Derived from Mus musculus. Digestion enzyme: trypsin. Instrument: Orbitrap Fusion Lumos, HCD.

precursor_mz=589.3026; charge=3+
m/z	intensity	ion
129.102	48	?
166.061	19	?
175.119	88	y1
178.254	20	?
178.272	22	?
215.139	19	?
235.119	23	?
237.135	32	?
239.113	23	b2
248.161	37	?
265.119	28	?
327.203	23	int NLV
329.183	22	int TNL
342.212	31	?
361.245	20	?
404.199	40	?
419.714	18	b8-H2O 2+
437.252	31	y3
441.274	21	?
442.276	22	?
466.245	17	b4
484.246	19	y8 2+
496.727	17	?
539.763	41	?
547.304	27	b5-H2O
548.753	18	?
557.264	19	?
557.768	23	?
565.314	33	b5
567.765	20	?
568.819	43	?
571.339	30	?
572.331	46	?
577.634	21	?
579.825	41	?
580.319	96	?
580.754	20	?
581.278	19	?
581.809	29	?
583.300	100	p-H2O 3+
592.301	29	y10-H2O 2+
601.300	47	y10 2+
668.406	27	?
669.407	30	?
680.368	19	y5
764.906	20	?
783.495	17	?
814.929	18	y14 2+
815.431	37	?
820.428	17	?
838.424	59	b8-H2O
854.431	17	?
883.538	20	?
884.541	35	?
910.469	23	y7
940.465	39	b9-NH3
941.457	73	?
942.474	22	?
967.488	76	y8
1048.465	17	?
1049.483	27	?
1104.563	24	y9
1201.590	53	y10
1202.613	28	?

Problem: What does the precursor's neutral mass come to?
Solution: Multiplying (m/z − 1.00728) by 3 gives a neutral mass of 1764.886 Da.

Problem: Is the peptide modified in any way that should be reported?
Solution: No.

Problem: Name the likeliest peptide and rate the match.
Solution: HTNLVPHGTEKDVYR
How sure: firm, 99%

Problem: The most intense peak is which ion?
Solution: The annotation at m/z 583.300 is p-H2O 3+, which stands for the whole peptide after loss of water.